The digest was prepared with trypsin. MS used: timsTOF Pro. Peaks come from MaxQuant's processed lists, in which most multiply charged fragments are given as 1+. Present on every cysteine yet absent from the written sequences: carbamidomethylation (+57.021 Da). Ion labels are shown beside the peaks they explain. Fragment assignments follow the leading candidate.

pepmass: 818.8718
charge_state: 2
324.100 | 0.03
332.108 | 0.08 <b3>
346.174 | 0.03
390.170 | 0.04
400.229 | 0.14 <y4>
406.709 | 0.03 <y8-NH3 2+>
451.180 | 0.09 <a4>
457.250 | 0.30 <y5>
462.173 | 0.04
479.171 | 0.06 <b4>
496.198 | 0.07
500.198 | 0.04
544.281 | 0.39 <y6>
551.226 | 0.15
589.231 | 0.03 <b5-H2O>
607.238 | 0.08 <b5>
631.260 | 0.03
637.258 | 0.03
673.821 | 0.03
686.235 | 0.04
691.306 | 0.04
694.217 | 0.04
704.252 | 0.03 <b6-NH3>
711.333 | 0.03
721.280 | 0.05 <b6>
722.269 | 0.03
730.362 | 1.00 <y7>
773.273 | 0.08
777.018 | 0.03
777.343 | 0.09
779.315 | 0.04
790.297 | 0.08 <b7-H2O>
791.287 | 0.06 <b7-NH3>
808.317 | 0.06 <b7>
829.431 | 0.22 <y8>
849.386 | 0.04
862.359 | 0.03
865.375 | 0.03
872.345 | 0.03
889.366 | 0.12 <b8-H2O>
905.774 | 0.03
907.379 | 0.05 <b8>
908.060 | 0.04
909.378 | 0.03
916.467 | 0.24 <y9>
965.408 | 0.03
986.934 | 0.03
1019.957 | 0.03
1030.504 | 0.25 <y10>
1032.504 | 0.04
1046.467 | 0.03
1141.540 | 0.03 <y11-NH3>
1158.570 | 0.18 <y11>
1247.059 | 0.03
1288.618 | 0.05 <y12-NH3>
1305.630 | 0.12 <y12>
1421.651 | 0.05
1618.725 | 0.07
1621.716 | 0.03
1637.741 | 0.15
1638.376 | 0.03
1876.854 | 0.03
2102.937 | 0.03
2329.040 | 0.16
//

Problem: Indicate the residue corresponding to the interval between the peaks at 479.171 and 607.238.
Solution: The spacing of 128.067 matches glutamine (Q), whose residue mass is 128.059.

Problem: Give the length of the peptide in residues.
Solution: The peptide is 15 residues long.

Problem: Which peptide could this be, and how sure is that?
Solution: SEDFQNSVWSGPAGR
Confidence: 0.99

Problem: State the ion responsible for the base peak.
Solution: Peak m/z 730.362 -> y7: the last 7 residues (WSGPAGR), charge 1+.

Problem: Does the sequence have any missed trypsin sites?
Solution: None were missed.

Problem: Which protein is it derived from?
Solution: Elongation factor-like GTPase 1 (Efl1, Q8C0D5), residues 840 to 854.

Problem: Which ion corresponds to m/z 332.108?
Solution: The ion observed at m/z 332.108 is b3. It represents the first 3 residues (SED), charge 1+.